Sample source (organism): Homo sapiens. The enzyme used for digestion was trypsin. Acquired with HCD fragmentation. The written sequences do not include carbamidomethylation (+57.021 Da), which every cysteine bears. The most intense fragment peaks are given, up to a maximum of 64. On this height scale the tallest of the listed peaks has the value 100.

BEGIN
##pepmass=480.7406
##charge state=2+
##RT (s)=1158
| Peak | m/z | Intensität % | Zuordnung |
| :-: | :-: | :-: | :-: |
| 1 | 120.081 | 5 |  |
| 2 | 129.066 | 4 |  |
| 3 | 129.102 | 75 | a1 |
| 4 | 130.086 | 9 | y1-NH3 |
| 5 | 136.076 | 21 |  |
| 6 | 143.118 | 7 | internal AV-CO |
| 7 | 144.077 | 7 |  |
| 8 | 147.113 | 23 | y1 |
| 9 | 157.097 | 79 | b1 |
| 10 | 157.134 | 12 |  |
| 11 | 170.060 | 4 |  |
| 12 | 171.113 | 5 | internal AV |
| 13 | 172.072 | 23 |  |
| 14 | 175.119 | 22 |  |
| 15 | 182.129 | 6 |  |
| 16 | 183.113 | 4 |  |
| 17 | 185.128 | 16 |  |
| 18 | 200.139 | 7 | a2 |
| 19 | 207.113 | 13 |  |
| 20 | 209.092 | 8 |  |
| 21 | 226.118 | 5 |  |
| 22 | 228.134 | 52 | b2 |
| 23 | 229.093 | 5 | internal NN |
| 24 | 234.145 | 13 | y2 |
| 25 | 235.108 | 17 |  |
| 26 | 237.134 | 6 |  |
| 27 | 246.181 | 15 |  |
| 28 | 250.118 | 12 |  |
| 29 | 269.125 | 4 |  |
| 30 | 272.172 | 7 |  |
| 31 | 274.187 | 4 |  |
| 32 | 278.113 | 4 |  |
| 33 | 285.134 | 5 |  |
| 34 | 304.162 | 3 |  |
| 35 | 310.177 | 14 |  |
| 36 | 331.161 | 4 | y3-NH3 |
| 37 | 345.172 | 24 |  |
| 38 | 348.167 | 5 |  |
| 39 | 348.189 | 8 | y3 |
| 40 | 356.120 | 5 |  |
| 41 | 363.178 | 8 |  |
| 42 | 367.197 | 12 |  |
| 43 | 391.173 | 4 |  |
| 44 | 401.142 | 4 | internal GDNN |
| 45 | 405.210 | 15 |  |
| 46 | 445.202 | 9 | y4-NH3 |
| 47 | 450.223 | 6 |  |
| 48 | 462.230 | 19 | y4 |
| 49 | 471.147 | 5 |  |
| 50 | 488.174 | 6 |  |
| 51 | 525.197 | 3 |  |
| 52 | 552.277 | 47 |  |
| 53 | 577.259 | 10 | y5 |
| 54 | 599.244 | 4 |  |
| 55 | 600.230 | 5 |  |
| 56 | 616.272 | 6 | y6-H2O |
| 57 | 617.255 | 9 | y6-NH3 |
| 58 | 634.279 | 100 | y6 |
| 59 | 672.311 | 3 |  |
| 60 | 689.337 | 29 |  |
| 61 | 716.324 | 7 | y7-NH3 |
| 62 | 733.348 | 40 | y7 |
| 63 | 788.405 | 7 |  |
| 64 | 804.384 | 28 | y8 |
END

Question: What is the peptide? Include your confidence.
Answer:
1. (carb)-LAVGDNNSK (0.99)

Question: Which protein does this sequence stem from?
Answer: Ras GTPase-activating-like protein IQGAP1 (IQGAP1, P46940), residues 676 to 684.

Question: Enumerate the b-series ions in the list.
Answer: b1 and b2.